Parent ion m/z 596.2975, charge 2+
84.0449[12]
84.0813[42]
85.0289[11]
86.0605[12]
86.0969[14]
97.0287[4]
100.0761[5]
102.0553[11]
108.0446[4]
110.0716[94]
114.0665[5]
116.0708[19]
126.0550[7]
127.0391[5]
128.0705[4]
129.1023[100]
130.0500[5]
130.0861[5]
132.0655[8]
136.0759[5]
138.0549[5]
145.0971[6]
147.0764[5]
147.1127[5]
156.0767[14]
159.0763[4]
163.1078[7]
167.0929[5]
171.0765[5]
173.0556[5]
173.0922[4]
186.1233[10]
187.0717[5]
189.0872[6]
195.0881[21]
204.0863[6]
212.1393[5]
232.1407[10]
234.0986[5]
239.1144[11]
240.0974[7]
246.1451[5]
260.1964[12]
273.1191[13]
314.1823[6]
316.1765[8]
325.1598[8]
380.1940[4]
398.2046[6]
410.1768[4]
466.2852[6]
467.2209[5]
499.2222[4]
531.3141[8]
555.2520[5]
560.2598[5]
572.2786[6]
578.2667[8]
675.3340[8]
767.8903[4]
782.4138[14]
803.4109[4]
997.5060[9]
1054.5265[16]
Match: HGGSAPLPQDRG
Confidence: 90%
Lower-ranked matches: none close
Molecular formula: C49H78N18O17
Error: +1.0 ppm
Matched intensity: 33%
Bonds covered: 5 of 11
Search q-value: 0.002
Protein's organism: Homo sapiens
Explained peaks: imm(H) = 110.0716; b2 = 195.0881; y11 = 1054.5265; y7 = 782.4138; imm(L/I) = 86.0969; int. GGSA = 273.1191; imm(Q-NH3) = 84.0449; y2 = 232.1407; y10 = 997.5060; y5 = 572.2786; y5-NH3 = 555.2520; a2 = 167.0929; b3-H2O = 234.0986; b5 = 410.1768

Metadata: Organism of origin: Homo sapiens. Urine from two healthy volunteers and eight chronic kidney disease patients was analysed by CE-MS/MS to identify naturally occurring O-linked glycopeptides, mainly from IGF2. The design is a small discovery set, with associations tested in a separate large urinary peptide database. Enzyme field: none; sample not digested.